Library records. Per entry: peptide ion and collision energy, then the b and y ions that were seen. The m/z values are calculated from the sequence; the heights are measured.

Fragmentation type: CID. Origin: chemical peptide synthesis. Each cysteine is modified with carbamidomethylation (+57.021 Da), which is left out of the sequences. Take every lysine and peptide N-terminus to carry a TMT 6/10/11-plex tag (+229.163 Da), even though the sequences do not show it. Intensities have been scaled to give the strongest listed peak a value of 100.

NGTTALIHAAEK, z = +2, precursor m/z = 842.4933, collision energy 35
344.213 <7.00> <b1>
376.276 <30.00> <y1>
401.235 <5.00> <b2>
502.282 <10.00> <b3>
505.318 <22.00> <y2>
519.301 <3.00> <b8++>
541.332 <2.00> <y8++>
554.819 <5.00> <b9++>
576.355 <40.99> <y3>
590.338 <3.00> <b10++>
603.330 <14.00> <b4>
642.380 <1.00> <y10++>
647.393 <52.98> <y4>
654.859 <4.00> <b11++>
674.367 <41.99> <b5>
784.451 <100.00> <y5>
787.451 <73.00> <b6>
897.536 <47.00> <y6>
900.535 <73.00> <b7>
1010.620 <27.00> <y7>
1037.594 <34.01> <b8>
1081.657 <18.01> <y8>
1108.631 <22.00> <b9>
1179.668 <12.00> <b10>
1182.704 <13.00> <y9>
1283.752 <4.00> <y10>
1308.711 <22.00> <b11>
1340.774 <10.00> <y11>

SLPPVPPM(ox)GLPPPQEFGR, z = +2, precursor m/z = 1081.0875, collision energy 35
317.202 <7.00> <b1>
379.209 <3.00> <y3>
430.286 <46.00> <b2>
527.339 <5.00> <b3>
624.392 <2.00> <b4>
671.335 <1.00> <y12++>
719.861 <18.99> <y13++>
723.460 <73.00> <b5>
733.363 <5.00> <y6>
817.922 <1.00> <y15++>
820.513 <3.00> <b6>
830.416 <10.00> <y7>
866.448 <83.01> <y16++>
917.566 <2.00> <b7>
922.990 <3.00> <y17++>
927.468 <100.00> <y8>
1040.552 <18.99> <y9>
1064.601 <3.00> <b8>
1097.574 <6.00> <y10>
1121.623 <2.00> <b9>
1234.707 <34.01> <b10>
1244.609 <2.00> <y11>
1331.760 <3.00> <b11>
1341.662 <5.00> <y12>
1438.715 <81.01> <y13>
1537.783 <2.00> <y14>
1634.836 <5.00> <y15>
1731.889 <36.01> <y16>
1782.966 <2.00> <b15>
1844.973 <2.00> <y17>
1987.056 <1.00> <b17>

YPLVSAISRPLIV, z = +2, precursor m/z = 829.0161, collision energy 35
393.234 <34.01> <b1>
441.307 <2.00> <y4>
490.286 <2.00> <b2>
597.408 <2.00> <y5>
603.370 <10.00> <b3>
608.866 <13.00> <b9++>
684.440 <5.00> <y6>
702.439 <11.00> <b4>
713.935 <8.00> <b11++>
770.477 <14.00> <b12++>
789.471 <5.00> <b5>
797.524 <5.00> <y7>
860.508 <8.00> <b6>
868.561 <5.00> <y8>
955.594 <23.00> <y9>
973.592 <7.00> <b7>
1054.662 <10.00> <y10>
1060.624 <3.00> <b8>
1167.746 <4.00> <y11>
1216.725 <2.00> <b9>
1264.799 <100.00> <y12>

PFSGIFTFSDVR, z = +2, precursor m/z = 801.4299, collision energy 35
274.187 <42.99> <y2>
474.291 <6.00> <b2>
561.323 <6.00> <b3>
618.345 <7.00> <b4>
623.315 <2.00> <y5>
724.362 <3.00> <y6>
731.429 <18.01> <b5>
871.431 <7.00> <y7>
878.497 <12.00> <b6>
979.545 <8.00> <b7>
984.515 <2.00> <y8>
1041.536 <9.00> <y9>
1126.613 <5.00> <b8>
1128.568 <8.00> <y10>
1213.646 <3.00> <b9>
1275.637 <3.00> <y11>
1328.672 <100.00> <b10>
1427.741 <6.00> <b11>

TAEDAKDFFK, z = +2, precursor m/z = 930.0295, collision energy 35
331.218 <5.00> <b1>
376.276 <18.01> <y1>
402.255 <4.00> <b2>
523.344 <6.00> <y2>
531.298 <13.00> <b3>
537.813 <2.00> <b6++>
571.852 <1.00> <y5++>
595.327 <20.00> <b7++>
607.371 <50.00> <y6++>
646.325 <58.01> <b4>
664.884 <9.00> <y7++>
668.861 <10.00> <b8++>
670.413 <100.00> <y3>
717.362 <4.00> <b5>
729.406 <4.00> <y8++>
742.395 <7.00> <b9++>
764.924 <12.00> <y9++>
785.440 <11.00> <y4>
1074.620 <8.00> <b6>
1142.697 <6.00> <y5>
1189.646 <96.00> <b7>
1213.734 <70.02> <y6>
1328.761 <17.00> <y7>
1336.715 <8.00> <b8>
1457.804 <6.00> <y8>
1483.783 <9.00> <b9>
1528.841 <8.00> <y9>